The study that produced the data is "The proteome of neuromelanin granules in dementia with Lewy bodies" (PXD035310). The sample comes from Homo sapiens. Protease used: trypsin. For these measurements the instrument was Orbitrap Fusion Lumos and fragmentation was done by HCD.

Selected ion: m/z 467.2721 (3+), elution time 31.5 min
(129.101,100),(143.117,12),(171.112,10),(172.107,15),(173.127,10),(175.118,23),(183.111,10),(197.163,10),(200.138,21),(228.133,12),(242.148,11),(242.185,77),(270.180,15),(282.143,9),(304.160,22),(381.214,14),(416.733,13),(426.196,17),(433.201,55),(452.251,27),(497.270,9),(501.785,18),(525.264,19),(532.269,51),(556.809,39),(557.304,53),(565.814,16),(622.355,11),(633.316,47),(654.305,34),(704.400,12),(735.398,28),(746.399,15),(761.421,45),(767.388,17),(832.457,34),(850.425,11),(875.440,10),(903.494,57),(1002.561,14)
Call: [Carbamidomethyl]-VIQVAAGSSNLKR (prob. 0.55)
Precursor neutral mass: 1398.794 Da
Peak annotations:
a(1)+: 129.10
a(2)+: 242.19
y(9)+: 903.49
y(11)-NH3++: 557.30
y(7)+: 761.42
y(11)-H2O++: 556.81
y(8)+: 832.46
y(9)++: 452.25
y(1)+: 175.12
y(3)-NH3++: 200.14
y(10)++: 501.79
y(11)++: 565.81
b(2)+: 270.18
y(7)++: 381.21
y(10)+: 1002.56
y(8)++: 416.73
internal QV: 228.13
internal VA-CO: 143.12
y(6)+: 704.40
internal IQ: 242.15
y(12)++: 622.36
internal VA: 171.11